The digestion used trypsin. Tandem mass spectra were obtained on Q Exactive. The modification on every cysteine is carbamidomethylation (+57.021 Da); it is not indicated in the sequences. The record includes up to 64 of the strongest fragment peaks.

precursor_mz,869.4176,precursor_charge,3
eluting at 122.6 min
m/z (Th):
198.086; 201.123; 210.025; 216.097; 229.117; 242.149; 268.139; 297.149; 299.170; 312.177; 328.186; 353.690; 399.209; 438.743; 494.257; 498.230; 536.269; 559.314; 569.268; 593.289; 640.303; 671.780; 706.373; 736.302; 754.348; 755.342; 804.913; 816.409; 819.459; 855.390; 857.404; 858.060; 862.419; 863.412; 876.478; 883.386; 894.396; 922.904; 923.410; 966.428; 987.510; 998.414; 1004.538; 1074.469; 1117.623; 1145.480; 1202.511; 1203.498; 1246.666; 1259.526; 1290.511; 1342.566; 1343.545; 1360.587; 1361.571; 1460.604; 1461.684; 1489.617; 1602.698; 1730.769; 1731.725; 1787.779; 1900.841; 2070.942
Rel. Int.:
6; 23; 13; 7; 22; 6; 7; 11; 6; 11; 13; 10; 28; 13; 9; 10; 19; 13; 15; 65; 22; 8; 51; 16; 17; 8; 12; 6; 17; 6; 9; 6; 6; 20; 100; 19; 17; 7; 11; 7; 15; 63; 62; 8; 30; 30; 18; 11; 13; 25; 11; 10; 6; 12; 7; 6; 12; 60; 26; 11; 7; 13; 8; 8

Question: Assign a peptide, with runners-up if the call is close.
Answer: [Gln->pyro-Glu]-QRTEAANEDFGGTELQGLLGHSHR
How sure: secure, 99%

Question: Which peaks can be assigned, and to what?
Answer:
int(GGT-H2O)	198.086
int(GGT)	216.097
int(LQ)	242.149
b2	268.139
y5(2+)	297.149
int(LQG)	299.170
y2	312.177
y6(2+)	353.690
y3	399.209
y8(2+)	438.743
y9-NH3(2+)	494.257
b4	498.230
y4	536.269
y10(2+)	559.314
b5	569.268
y5	593.289
b6	640.303
b13-H2O(2+)	671.780
y6	706.373
b14-H2O(2+)	736.302
b7	754.348
y15(2+)	804.913
y7	819.459
a8	855.390
y16(2+)	862.419
p-H2O(3+)	863.412
y8	876.478
b8	883.386
b17(2+)	894.396
y9-NH3	987.510
b9	998.414
y9	1004.538
y10	1117.623
b10	1145.480
b11	1202.511
y11	1246.666
b12	1259.526
b13-H2O	1342.566
b13-NH3	1343.545
b13	1360.587
b14	1489.617
b15	1602.698
b16	1730.769
b17	1787.779
b18	1900.841

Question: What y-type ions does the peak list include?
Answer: y2, y3, y4, y5, y6, y7, y8, y9, y10, y11, y15 and y16.

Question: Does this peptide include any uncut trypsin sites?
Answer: The number of missed sites is 1: after R2.